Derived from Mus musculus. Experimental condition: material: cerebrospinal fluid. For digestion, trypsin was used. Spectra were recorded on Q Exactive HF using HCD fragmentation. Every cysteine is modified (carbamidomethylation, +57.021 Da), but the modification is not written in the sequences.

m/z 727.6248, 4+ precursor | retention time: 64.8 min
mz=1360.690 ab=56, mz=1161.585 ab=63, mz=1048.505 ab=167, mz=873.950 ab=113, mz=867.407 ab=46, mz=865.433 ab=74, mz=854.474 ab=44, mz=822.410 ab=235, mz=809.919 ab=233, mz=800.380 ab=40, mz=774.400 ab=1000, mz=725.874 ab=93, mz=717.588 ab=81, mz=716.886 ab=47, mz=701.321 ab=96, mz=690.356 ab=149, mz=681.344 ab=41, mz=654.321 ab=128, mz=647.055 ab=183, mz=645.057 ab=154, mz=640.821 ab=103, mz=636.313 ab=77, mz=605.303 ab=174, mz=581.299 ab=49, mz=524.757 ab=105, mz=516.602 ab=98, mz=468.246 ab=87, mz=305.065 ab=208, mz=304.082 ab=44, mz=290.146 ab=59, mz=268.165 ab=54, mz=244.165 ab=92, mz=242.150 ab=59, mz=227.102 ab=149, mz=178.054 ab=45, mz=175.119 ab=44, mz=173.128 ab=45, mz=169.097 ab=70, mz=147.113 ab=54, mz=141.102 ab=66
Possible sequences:
1. SQTHSLPAPEIQAPAVAPPRPQTQDRD | fairly high
Mods: none | Calculated monoisotopic mass: 2906.4635 Da | Precursor mass error: +2.3 ppm | Explained intensity: 74% | Backbone bonds with an ion: 11 of 26 | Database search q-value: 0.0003 | Protein match: Neurosecretory protein VGF (Vgf, Q0VGU4) | Position in protein: 123-149 | Taxon: Mus musculus | Termini: one end was not made by the enzyme | Residues the ladder does not order: S1-L6, P7-A8, P9-E10, P18-D25, R26-D27
Peak annotations: 141.102 = int. PA-CO; 169.097 = int. PA; 227.102 = int. PE; 242.150 = int. IQ; 268.165 = int. PAV; 290.146 = y(2); 468.246 = int. PEIQ; 516.602 = y(14) 3+; 524.757 = b(10) 2+; 581.299 = b(11) 2+; 605.303 = y(10) 2+; 636.313 = b(6)-H2O; 640.821 = y(11) 2+; 654.321 = b(6); 681.344 = y(12)-H2O 2+; 690.356 = y(12) 2+; 725.874 = y(13) 2+; 774.400 = y(14) 2+; 809.919 = y(15) 2+; 822.410 = b(8); 865.433 = y(16)-NH3 2+; 873.950 = y(16) 2+; 1048.505 = b(10); 1161.585 = b(11); 1360.690 = b(13)